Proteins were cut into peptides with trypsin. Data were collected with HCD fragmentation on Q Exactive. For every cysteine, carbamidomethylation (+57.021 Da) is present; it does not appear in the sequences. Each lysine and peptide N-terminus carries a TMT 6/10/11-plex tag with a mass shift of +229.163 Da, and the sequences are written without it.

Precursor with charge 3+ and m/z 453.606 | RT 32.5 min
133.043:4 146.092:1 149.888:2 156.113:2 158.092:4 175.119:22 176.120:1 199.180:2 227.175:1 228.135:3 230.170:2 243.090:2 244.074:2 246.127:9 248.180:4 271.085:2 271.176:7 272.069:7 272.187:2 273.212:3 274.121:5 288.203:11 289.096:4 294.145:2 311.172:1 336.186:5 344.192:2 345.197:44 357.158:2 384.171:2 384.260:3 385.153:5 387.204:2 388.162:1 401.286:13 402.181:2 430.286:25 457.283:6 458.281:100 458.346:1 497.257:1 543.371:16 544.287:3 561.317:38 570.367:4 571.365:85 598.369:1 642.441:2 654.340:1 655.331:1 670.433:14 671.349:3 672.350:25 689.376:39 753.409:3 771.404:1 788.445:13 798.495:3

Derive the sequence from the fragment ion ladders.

A precursor at m/z 453.606 with charge 3+ means a neutral mass of 1357.796 Da.

y ladder, starting at 19.018 for water plus a proton, read from the C-terminus:
y1 175.119: +156.101 = R
y2 288.203: +113.084 = L/I
y3 401.286: +113.083 = L/I
y4 561.317: +160.031 = C(+57.02)
y5 689.376: +128.059 = Q
y6 788.445: +99.069 = V
From the last y ion to the intact peptide (MH+): 570.36 = an open gap

b-ion ladder, read starting at the N-terminus, from a single proton (1.007):
b1 345.197: +344.190 = D with the terminal +229.16
b2 458.281: +113.084 = L/I
b3 571.365: +113.084 = L/I
b4 670.433: +99.068 = V
b5 798.495: +128.062 = Q

The peptide matched here is DLIVQCLLR; its mass is calculated as 1357.795 Da. Telling L from I takes more than these masses.

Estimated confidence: 0.99
Peak annotations: 175.119 y1 +R, 288.203 y2 +L, 401.286 y3 +L, 561.317 y4 +C, 689.376 y5 +Q, 788.445 y6 +V, 345.197 b1 +D, 458.281 b2 +L, 571.365 b3 +I, 670.433 b4 +V, 798.495 b5 +Q, 158.092 y1-NH3, 271.176 y2-NH3, 384.260 y3-NH3, 544.287 y4-NH3, 672.350 y5-NH3, 430.286 a2, 543.371 a3, 642.441 a4, 199.180 internal-LI-CO, 227.175 internal-LI, 228.135 internal-VQ, 246.127 internal-CL-CO, 274.121 internal-CL, 289.096 internal-QC, 387.204 internal-CLL, 388.162 internal-VQC, 402.181 internal-QCL, 133.043 immonium C(cam), 230.170 whole tag, 176.120 y1 iso1